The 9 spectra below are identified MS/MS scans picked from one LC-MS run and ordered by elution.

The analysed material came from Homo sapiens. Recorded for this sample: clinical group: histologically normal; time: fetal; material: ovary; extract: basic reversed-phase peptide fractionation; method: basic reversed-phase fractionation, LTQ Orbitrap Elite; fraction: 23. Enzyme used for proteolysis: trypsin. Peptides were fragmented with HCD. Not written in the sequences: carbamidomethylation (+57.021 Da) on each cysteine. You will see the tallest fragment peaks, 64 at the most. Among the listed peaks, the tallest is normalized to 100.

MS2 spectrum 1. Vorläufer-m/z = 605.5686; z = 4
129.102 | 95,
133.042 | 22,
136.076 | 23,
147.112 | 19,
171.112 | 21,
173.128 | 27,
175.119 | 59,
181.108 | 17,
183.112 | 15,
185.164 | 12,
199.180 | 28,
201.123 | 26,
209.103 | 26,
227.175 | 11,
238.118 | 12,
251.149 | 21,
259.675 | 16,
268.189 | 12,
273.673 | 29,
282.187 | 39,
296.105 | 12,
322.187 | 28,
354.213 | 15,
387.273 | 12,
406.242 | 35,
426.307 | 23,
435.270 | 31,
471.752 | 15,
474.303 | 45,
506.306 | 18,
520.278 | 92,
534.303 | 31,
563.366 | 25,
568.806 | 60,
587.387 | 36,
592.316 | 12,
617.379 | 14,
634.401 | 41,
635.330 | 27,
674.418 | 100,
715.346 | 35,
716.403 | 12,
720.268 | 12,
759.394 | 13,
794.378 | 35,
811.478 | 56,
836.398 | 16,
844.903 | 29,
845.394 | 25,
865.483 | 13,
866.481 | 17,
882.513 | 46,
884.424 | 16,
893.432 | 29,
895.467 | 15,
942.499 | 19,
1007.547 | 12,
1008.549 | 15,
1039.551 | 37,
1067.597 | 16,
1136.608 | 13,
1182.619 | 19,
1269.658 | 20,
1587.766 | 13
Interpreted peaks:
175.119 → y1 +R
387.273 → y3 +LV
474.303 → y4 +S
587.387 → y5 +I
674.418 → y6 +S
811.478 → y7 +H
406.242 → y7²⁺
882.513 → y8 +A
1067.597 → y10 +GQ
534.303 → y10²⁺
1182.619 → y11 +D
1269.658 → y12 +S
635.330 → y12²⁺
715.346 → y13²⁺ +C
1587.766 → y15 +GT
794.378 → y15²⁺
844.903 → y16²⁺ +T
893.432 → y17²⁺ +P
426.307 → b4
563.366 → b5 +H
282.187 → b5²⁺
634.401 → b6 +A
865.483 → y8-NH3
836.398 → y16-NH3²⁺
884.424 → y17-H2O²⁺
183.112 → b2-NH3
273.673 → b5-NH3²⁺
617.379 → b6-NH3
173.128 → int(SI-CO)
181.108 → int(HA-CO)
199.180 → int(LL-CO)
201.123 → int(SI)
209.103 → int(HA)
227.175 → int(LL)
251.149 → int(LH)
322.187 → int(LHA)
435.270 → int(ALLH)
133.042 → imm(C(cam))
Call: KALLHAPTGTCSDGQAHSISLVR - 0.99
Elemental formula: C102H171N33O33S

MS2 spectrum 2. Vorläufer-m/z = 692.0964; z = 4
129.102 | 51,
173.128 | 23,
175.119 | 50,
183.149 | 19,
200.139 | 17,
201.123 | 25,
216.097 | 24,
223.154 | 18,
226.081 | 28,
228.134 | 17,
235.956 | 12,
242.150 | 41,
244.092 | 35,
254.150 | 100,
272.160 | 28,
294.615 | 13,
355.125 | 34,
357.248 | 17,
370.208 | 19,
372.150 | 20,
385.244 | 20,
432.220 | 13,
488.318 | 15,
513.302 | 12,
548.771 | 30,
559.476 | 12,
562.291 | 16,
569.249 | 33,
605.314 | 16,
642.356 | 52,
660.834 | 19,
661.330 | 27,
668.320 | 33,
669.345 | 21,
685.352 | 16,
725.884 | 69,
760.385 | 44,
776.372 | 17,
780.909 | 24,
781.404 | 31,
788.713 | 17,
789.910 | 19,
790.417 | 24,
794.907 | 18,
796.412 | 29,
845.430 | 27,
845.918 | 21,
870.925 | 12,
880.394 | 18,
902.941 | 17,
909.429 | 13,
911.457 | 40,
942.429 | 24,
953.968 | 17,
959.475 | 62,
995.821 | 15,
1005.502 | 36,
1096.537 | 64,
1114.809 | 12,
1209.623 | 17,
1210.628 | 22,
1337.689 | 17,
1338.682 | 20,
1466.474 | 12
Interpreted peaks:
175.119 → y1 +R
569.249 → y4 +CYA
668.320 → y5 +V
796.412 → y6 +K
959.475 → y7 +Y
1096.537 → y8 +H
548.771 → y8²⁺
1209.623 → y9 +I
605.314 → y9²⁺
1337.689 → y10 +Q
669.345 → y10²⁺
725.884 → y11²⁺ +L
789.910 → y12²⁺ +Q
911.457 → y14²⁺ +NE
1005.502 → y16²⁺ +ST
272.160 → b3 +ASL
385.244 → b4 +L
513.302 → b5 +Q
660.834 → y10-NH3²⁺
781.404 → y12-NH3²⁺
845.430 → y13-H2O²⁺
845.918 → y13-NH3²⁺
902.941 → y14-NH3²⁺
254.150 → b3-H2O
357.248 → a4
173.128 → int(SL-CO)
201.123 → int(SL)
216.097 → int(TN)
226.081 → int(NE-H2O)
242.150 → int(LQ)
244.092 → int(NE)
370.208 → int(QLQ)
372.150 → int(QNE)
661.330 → y10-NH3²⁺ isotope
790.417 → y12²⁺ isotope
1210.628 → y9 isotope
1338.682 → y10 isotope
Call: ASLLQNESTNEQLQIHYKVCYAR - 0.99
Elemental formula: C119H189N35O39S

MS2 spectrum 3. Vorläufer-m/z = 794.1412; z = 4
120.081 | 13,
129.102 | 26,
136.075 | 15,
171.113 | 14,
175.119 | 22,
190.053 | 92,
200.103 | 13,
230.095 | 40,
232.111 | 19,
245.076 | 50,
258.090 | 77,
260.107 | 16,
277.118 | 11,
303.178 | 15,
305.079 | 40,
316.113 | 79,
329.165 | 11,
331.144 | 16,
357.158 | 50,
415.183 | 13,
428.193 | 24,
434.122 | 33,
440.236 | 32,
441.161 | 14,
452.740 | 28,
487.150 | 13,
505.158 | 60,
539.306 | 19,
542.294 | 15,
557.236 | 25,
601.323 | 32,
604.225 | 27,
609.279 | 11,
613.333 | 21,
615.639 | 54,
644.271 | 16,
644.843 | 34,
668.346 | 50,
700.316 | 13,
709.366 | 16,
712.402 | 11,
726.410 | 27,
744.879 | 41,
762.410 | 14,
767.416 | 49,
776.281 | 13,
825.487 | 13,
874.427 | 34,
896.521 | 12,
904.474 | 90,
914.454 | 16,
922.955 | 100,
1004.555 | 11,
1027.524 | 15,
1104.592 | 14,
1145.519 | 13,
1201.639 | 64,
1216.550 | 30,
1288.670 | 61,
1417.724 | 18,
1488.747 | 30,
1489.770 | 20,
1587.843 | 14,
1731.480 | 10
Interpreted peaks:
175.119 → y1 +R
303.178 → y2 +Q
440.236 → y3 +H
539.306 → y4 +V
668.346 → y5 +E
767.416 → y6 +V
904.474 → y7 +H
452.740 → y7²⁺
1104.592 → y9 +TV
1201.639 → y10 +P
601.323 → y10²⁺
1288.670 → y11 +S
644.843 → y11²⁺
1417.724 → y12 +E
709.366 → y12²⁺
1488.747 → y13 +A
744.879 → y13²⁺
1587.843 → y14 +V
874.427 → y15²⁺ +C
922.955 → y16²⁺ +P
615.639 → y16³⁺
190.053 → b1 +[+42.0106]-M[+15.9949]
305.079 → b2 +D
434.122 → b3 +E
505.158 → b4 +A
604.225 → b5 +V
776.281 → b7 +GD
1145.519 → b10 +LKQ
1216.550 → b11 +A
914.454 → y16-NH3²⁺
441.161 → b4-CH4SO
487.150 → b4-H2O
171.113 → int(AV)
200.103 → int(QA)
230.095 → int(PC-CO)
232.111 → int(CV-CO)
245.076 → int(DE)
258.090 → int(PC)
260.107 → int(CV)
316.113 → int(DEA)
331.144 → int(CVA)
357.158 → int(PCV)
415.183 → int(DEAV)
428.193 → int(PCVA)
557.236 → int(PCVAE)
644.271 → int(PCVAES)
Call: [+42.0106]-M[+15.9949]DEAVGDLKQALPCVAESPTVHVEVHQR - 0.99
Elemental formula: C134H217N39O46S2

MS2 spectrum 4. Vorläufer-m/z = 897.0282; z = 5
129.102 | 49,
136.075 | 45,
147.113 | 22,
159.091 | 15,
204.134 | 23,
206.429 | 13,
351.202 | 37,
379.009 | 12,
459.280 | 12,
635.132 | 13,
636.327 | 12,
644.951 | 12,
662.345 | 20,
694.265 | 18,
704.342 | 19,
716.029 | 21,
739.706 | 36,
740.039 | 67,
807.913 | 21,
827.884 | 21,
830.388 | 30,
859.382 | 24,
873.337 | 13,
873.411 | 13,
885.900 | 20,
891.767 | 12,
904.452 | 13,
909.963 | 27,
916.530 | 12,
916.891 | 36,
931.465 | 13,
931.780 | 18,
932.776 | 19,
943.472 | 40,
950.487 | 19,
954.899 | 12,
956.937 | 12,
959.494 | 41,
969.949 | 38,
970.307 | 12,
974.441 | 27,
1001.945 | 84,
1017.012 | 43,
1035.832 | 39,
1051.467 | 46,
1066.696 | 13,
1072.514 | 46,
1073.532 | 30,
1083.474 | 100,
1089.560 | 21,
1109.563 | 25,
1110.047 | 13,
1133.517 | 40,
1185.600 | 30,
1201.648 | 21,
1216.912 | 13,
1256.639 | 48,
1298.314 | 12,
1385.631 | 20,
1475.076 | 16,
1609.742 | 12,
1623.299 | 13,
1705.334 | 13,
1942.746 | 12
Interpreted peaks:
147.113 → y1 +K
204.134 → y2 +G
351.202 → y3 +F
1385.631 → y12
859.382 → y15²⁺ +AM[+15.9949]N
916.891 → y16²⁺ +D
1001.945 → y18²⁺ +GI
1083.474 → y19²⁺ +Y
830.388 → b7
943.472 → b8 +L
1072.514 → b9 +E
1185.600 → b10 +L
1256.639 → b11 +A
807.913 → b14²⁺ +KET
909.963 → b16²⁺ +FG
959.494 → b17²⁺ +V
1073.532 → b19²⁺ +NN
716.029 → b19³⁺
739.706 → b20³⁺ +A
129.102 → y1-H2O
969.949 → y18-CH4SO²⁺
950.487 → b17-H2O²⁺
136.075 → imm(Y)
740.039 → b20³⁺ isotope
Call: KLQEESDLELAKETFGVNNAVYGIDAM[+15.9949]NPSSRDDFTEFGK - 0.90
Elemental formula: C194H298N50O70S

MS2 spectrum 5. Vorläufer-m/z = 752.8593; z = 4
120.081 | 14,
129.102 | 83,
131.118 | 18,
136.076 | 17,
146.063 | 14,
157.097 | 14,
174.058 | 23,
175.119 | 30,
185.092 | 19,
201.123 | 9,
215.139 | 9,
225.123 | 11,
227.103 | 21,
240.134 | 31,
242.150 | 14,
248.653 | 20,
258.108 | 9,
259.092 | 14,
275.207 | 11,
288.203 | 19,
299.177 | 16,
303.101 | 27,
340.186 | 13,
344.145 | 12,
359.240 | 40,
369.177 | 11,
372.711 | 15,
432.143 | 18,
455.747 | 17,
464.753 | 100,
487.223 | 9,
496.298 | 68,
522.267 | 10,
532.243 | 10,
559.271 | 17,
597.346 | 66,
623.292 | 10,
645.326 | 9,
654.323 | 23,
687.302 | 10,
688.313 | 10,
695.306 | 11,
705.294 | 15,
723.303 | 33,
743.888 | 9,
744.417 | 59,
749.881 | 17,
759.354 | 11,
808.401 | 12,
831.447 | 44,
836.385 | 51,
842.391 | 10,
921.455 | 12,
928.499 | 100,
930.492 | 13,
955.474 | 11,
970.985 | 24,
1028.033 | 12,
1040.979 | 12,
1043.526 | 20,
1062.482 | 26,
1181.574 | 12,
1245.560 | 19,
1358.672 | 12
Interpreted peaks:
175.119 → y1 +R
288.203 → y2 +L
359.240 → y3 +A
496.298 → y4 +H
248.653 → y4²⁺
597.346 → y5 +T
299.177 → y5²⁺
744.417 → y6 +F
372.711 → y6²⁺
831.447 → y7 +S
928.499 → y8 +P
464.753 → y8²⁺
1043.526 → y9 +D
522.267 → y9²⁺
1358.672 → y12 +DSL
743.888 → y13²⁺ +K
808.401 → y14²⁺ +E
174.058 → b1 +[+42.0106]-M
303.101 → b2 +E
432.143 → b3 +E
723.303 → b5 +KY
836.385 → b6 +L
1062.482 → b8 +PE
1040.979 → b17²⁺
455.747 → y8-H2O²⁺
705.294 → b5-H2O
688.313 → b11-H2O²⁺
146.063 → a1
695.306 → a5
157.097 → int(PS-CO)
185.092 → int(PS)
201.123 → int(SL)
227.103 → int(PE)
259.092 → int(EE)
340.186 → int(LPE)
487.223 → int(PELM[+15.9949])
687.302 → int(PELM[+15.9949]AE)
120.081 → imm(F)
136.076 → imm(Y)
Call: [+42.0106]-MEEKYLPELM[+15.9949]AEKDSLDPSFTHALR - 0.90
Elemental formula: C132H206N32O44S2

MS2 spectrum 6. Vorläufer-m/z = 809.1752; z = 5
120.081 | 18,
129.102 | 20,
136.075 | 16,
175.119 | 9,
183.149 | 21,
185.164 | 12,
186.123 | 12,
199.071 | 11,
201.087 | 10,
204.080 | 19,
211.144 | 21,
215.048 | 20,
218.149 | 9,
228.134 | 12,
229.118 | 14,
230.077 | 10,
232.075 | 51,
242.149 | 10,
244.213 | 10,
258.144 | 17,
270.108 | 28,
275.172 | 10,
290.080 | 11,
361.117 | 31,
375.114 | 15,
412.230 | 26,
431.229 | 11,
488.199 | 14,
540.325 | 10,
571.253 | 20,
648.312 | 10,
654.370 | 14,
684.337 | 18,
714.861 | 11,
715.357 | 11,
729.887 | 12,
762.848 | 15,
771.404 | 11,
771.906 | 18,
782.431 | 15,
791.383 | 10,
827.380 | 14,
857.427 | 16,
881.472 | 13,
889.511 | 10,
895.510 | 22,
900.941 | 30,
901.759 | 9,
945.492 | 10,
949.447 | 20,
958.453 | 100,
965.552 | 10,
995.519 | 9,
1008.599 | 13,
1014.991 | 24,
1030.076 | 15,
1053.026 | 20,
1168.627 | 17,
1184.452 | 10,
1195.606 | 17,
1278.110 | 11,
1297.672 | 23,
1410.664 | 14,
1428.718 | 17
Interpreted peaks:
275.172 → y2 +QK
412.230 → y3 +H
540.325 → y4 +K
654.370 → y5 +N
782.431 → y6 +Q
895.510 → y7 +I
1008.599 → y8 +L
1168.627 → y9 +C
1297.672 → y10 +E
1428.718 → y11 +M
714.861 → y11²⁺
771.404 → y12²⁺ +L
857.427 → y14²⁺ +GD
900.941 → y15²⁺ +S
958.453 → y16²⁺ +D
1014.991 → y17²⁺ +I
232.075 → b2 +AC
361.117 → b3 +E
571.253 → b5 +PI
684.337 → b6 +I
129.102 → y1-H2O
258.144 → y2-NH3
949.447 → y16-H2O²⁺
204.080 → a2
183.149 → int(PI-CO)
211.144 → int(PI)
229.118 → int(ID)
230.077 → int(DN)
242.149 → int(IQ)
290.080 → int(CE)
375.114 → int(DSGD)
120.081 → imm(F)
715.357 → y11²⁺ isotope
771.906 → y12²⁺ isotope
Call: ACEPIIQNFCHDVADNQIDSGDLMECLIQNKHQK with an M+1 precursor - 0.90
Elemental formula: C168H266N50O58S4

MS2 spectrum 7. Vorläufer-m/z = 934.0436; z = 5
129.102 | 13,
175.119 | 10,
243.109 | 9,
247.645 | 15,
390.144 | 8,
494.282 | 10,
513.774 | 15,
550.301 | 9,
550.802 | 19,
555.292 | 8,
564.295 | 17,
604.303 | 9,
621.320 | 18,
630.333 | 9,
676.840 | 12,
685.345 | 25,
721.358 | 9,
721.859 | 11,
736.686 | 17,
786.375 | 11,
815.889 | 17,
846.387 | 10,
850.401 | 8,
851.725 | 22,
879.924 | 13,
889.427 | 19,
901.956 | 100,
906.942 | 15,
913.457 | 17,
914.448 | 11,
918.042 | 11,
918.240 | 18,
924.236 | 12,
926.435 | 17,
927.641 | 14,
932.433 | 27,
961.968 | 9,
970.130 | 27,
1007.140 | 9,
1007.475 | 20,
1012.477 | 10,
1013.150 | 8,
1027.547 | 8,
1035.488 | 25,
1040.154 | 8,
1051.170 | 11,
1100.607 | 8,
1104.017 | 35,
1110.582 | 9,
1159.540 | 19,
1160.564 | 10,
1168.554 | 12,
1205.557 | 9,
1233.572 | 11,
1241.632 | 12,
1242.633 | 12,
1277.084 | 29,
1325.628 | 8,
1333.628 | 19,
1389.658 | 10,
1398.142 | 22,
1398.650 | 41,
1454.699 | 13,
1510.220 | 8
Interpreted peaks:
175.119 → y1 +R
494.282 → y3 +YR
247.645 → y3²⁺
604.303 → y9²⁺
721.358 → y11²⁺ +SF
850.401 → y13²⁺ +EE
906.942 → y14²⁺ +L
1035.488 → y16²⁺ +EQ
1104.017 → y17²⁺ +H
1233.572 → y19²⁺ +MQ
1277.084 → y20²⁺ +S
851.725 → y20³⁺
1333.628 → y21²⁺ +I
889.427 → y21³⁺
1398.142 → y22²⁺ +E
932.433 → y22³⁺
1454.699 → y23²⁺ +I
970.130 → y23³⁺
913.457 → b7
513.774 → b8²⁺ +L
564.295 → b9²⁺ +T
1241.632 → b10 +N
621.320 → b10²⁺
685.345 → b11²⁺ +Q
815.889 → b13²⁺ +M[+15.9949]N
879.924 → b14²⁺ +Q
961.968 → y15-H2O²⁺
1159.540 → y18-NH3²⁺
1510.220 → y24-NH3²⁺
555.292 → b9-H2O²⁺
676.840 → b11-NH3²⁺
243.109 → int(NQ)
390.144 → int(NQM[+15.9949])
721.859 → y11²⁺ isotope
1242.633 → b10 isotope
1398.650 → y22²⁺ isotope
Call: KCLRPEELTNQM[+15.9949]NQIEISMQHEQLEESFQELVEDYRR - 0.99
Elemental formula: C196H313N57O69S3

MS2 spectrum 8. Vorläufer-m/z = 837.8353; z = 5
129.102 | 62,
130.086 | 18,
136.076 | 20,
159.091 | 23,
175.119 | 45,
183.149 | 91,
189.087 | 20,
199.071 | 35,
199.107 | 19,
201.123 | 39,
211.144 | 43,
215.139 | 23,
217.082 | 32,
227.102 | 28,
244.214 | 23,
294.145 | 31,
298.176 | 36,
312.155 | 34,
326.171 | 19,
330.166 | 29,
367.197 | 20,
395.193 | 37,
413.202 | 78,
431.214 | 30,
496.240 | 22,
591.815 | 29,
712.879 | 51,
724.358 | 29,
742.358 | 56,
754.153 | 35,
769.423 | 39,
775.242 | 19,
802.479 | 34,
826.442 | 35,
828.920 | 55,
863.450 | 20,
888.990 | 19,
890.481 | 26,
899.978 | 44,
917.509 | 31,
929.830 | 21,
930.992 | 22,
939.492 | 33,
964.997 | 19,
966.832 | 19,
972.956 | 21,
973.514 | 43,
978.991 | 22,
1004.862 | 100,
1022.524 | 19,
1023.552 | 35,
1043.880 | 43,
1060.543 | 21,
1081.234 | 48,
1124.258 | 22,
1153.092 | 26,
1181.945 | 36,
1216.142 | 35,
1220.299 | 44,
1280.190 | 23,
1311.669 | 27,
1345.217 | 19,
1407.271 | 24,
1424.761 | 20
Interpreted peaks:
175.119 → y1 +R
802.479 → y7
917.509 → y8 +D
591.815 → y10²⁺ +HQ
1311.669 → y11 +E
1424.761 → y12 +L
712.879 → y12²⁺
769.423 → y13²⁺ +I
826.442 → y14²⁺ +N
899.978 → y15²⁺ +F
973.514 → y16²⁺ +F
1216.142 → y20²⁺
1280.190 → y21²⁺ +K
1004.862 → y25³⁺
1181.945 → y30³⁺
217.082 → b2 +ES
330.166 → b3 +L
431.214 → b4 +T
964.997 → y16-NH3²⁺
199.071 → b2-H2O
312.155 → b3-H2O
413.202 → b4-H2O
189.087 → a2
183.149 → int(PL-CO)
199.107 → int(TP)
201.123 → int(SL)
211.144 → int(PL)
215.139 → int(LT)
227.102 → int(PE)
298.176 → int(PLS)
326.171 → int(LDP)
Call: ESLTPLSSELDPEVQKKEEVFFNILEHQDKTVGLER with an M+1 precursor - 0.90
Elemental formula: C185H295N47O63

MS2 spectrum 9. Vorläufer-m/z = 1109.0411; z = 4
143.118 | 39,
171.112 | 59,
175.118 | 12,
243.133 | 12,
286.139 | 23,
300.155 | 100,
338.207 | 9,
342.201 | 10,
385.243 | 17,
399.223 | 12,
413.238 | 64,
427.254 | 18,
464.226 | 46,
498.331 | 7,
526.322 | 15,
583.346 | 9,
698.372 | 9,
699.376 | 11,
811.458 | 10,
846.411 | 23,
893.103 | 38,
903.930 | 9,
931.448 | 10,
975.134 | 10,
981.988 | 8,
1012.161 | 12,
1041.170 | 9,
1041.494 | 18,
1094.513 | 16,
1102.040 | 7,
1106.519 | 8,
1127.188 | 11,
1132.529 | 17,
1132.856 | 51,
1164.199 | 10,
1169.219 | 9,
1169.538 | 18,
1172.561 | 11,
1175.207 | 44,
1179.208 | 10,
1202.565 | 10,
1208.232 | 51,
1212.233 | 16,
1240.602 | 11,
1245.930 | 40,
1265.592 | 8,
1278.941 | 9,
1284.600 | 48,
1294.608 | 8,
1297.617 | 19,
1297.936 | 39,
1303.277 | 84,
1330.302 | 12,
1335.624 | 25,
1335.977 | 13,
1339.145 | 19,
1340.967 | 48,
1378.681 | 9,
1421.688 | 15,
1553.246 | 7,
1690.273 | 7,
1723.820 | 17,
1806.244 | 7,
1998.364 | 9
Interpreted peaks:
175.118 → y1 +R
464.226 → y4 +ASM
846.411 → y14²⁺
903.930 → y15²⁺ +D
981.988 → y16²⁺ +R
1339.145 → y22²⁺
893.103 → y22³⁺
931.448 → y23³⁺ +D
1012.161 → y25³⁺ +LE
1041.170 → y26³⁺ +S
1094.513 → y27³⁺ +C
1132.529 → y28³⁺ +N
1175.207 → y29³⁺ +Q
1208.232 → y30³⁺ +V
1245.930 → y31³⁺ +I
1303.277 → y33³⁺ +GD
1340.967 → y34³⁺ +L
1378.681 → y35³⁺ +L
1421.688 → y36³⁺ +E
171.112 → b2 +AV
300.155 → b3 +E
413.238 → b4 +L
526.322 → b5 +L
583.346 → b6 +G
698.372 → b7 +D
811.458 → b8 +I
1102.040 → y18-NH3²⁺
143.118 → a2
385.243 → a4
498.331 → a5
243.133 → int(EL)
286.139 → int(LGD)
342.201 → int(VEL)
399.223 → int(LLGD)
1132.856 → y28³⁺ isotope
Call: AVELLGDIVQNCSLEDSQIEKERDVILREMQENDASMR - 0.99
Elemental formula: C182H306N54O68S3